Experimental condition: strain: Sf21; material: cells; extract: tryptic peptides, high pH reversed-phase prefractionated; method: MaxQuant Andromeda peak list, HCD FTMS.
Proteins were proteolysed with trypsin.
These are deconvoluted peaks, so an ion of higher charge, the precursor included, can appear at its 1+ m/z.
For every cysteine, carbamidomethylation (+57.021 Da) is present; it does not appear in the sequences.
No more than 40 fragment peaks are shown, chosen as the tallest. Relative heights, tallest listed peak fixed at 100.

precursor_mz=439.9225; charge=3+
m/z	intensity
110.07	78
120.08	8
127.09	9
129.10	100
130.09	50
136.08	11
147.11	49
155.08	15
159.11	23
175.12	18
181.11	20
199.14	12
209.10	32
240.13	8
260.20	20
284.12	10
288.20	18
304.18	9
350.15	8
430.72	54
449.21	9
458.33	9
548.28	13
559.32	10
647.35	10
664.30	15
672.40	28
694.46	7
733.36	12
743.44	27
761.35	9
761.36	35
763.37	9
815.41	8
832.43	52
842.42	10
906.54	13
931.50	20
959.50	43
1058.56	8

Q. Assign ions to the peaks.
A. 147.11 y1 +K | 260.20 y2 +I | 458.33 y4 +VV | 694.46 y6 +HV | 906.54 y8 +PD | 155.08 b2 +PG | 284.12 b3 +E | 761.36 b7 | 430.72 b8++ +V | 959.50 b9 +V | 1058.56 b10 +V | 129.10 y1-H2O | 130.09 y1-NH3 | 842.42 b8-H2O | 127.09 a2 | 733.36 a7 | 931.50 a9 | 199.14 internal-VV | 350.15 internal-PDH | 449.21 internal-PDHV | 548.28 internal-PDHVV | 647.35 internal-PDHVVV | 110.07 immonium H

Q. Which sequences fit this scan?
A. PGEKPDHVVVIK (confidence 99%)

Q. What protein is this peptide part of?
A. Inositol-3-phosphate synthase (LOC118271915, A0A9R0DMG0, Spodoptera frugiperda), residues 374 to 385 (shared; other genes: 2).

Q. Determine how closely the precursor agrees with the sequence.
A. Expected m/z 439.9224; deviation +0.3 ppm.